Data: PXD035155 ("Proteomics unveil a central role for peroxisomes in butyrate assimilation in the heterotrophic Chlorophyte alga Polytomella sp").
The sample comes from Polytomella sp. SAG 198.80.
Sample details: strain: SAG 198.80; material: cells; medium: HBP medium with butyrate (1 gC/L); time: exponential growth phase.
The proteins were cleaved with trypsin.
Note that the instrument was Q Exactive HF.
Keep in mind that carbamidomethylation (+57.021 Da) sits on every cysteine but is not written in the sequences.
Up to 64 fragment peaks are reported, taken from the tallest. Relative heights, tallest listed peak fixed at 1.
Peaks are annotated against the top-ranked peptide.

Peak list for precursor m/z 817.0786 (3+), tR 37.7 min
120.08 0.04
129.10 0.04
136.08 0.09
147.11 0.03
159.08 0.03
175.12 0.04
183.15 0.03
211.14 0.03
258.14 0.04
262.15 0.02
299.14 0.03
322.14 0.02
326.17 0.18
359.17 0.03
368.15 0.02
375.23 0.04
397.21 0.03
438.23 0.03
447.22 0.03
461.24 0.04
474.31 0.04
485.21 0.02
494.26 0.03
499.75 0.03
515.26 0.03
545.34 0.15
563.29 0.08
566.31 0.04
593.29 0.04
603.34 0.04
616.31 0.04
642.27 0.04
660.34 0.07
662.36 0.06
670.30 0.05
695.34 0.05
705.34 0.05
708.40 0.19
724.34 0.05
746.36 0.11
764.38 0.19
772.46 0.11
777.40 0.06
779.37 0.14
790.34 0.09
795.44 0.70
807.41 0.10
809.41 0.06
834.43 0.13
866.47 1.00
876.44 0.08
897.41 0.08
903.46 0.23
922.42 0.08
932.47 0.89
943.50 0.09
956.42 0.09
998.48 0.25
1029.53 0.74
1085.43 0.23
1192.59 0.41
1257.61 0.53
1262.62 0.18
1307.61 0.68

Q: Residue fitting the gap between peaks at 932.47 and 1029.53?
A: Subtraction gives 97.06, which matches the residue mass of proline (P) (97.05).

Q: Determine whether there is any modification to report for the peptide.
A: No, nothing to report.

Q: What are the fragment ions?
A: {"y1": 175.12, "y2": 262.15, "y3": 375.23, "y4": 474.31, "y5": 545.34, "y6": 708.40, "y7": 795.44, "y8": 866.47, "y10": 1192.59, "y11": 1307.61, "b8": 764.38, "b10": 932.47, "b11": 1029.53, "b11++": 515.26, "b13": 1257.61, "y15-H2O++": 834.43, "b8-H2O": 746.36, "b12-NH3++": 563.29, "int(PL-CO)": 183.15, "int(PL)": 211.14, "int(YAS)": 322.14, "int(PLD)": 326.17, "int(APLD)": 397.21, "int(PAPLD)": 494.26, "imm(Y)": 136.08}

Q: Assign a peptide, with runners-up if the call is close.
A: KLSSSSSSPAPLDYYASYAVISR - 99%

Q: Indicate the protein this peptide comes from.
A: 2-hydroxyacyl-CoA lyase (PPAR00522_LOCUS4800, A0A7S0UUS4, Polytomella parva), residues 934 to 956.

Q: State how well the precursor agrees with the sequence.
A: The m/z calculates to 817.0797, so the error is -1.3 ppm.